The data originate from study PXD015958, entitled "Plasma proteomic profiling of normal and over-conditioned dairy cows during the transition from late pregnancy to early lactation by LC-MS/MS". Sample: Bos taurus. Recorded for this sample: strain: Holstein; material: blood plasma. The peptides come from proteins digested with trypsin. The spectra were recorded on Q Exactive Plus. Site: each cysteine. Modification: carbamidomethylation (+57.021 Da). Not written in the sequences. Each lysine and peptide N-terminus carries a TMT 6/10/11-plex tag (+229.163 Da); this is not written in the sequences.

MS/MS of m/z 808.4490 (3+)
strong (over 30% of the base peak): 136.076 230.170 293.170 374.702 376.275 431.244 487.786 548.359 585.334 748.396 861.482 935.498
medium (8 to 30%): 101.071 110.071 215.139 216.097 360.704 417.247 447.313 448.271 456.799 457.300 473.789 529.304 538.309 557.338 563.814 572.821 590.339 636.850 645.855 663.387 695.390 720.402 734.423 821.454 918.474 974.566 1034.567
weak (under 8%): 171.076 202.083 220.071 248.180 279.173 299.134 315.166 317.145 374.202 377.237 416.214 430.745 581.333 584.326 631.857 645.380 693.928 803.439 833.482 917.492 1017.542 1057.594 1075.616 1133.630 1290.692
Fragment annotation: 376.275 (y1 +K), 447.313 (y2 +A), 548.359 (y3 +T), 663.387 (y4 +D), 734.423 (y5 +A), 821.454 (y6 +S), 935.498 (y7 +N), 1034.567 (y8 +V), 1133.630 (y9 +V), 377.237 (b1 +F), 448.271 (b2 +A), 585.334 (b3 +H), 293.170 (b3 2+), 748.396 (b4 +Y), 374.702 (b4 2+), 861.482 (b5 +I), 431.244 (b5 2+), 974.566 (b6 +I), 487.786 (b6 2+), 1075.616 (b7 +T), 538.309 (b7 2+), 1290.692 (b9 +SQ), 645.855 (b9 2+), 695.390 (b10 2+ +V), 645.380 (y4-H2O), 803.439 (y6-H2O), 917.492 (y7-H2O), 918.474 (y7-NH3), 1017.542 (y8-NH3), 1057.594 (b7-H2O), 529.304 (b7-H2O 2+), 572.821 (b8-H2O 2+), 636.850 (b9-H2O 2+), 557.338 (a3), 720.402 (a4), 833.482 (a5), 202.083 (NS internal), 215.139 (IT internal), 216.097 (SQ internal), 299.134 (TSQ-H2O internal), 315.166 (SQV internal), 317.145 (TSQ internal), 416.214 (TSQV internal), 101.071 (imm Q), 110.071 (imm H), 136.076 (imm Y), 230.170 (whole tag)
Hits:
1. FAHYIITSQVVNSADTAK: 99%
Elemental formula: C104[13C]8H177N25[15N]2O32; Calculated monoisotopic mass: 2422.3262 Da; Precursor mass error: -0.4 ppm; Explained intensity: 85%; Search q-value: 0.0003; Source protein: Inter-alpha-trypsin inhibitor heavy chain H1 (ITIH1, Q0VCM5)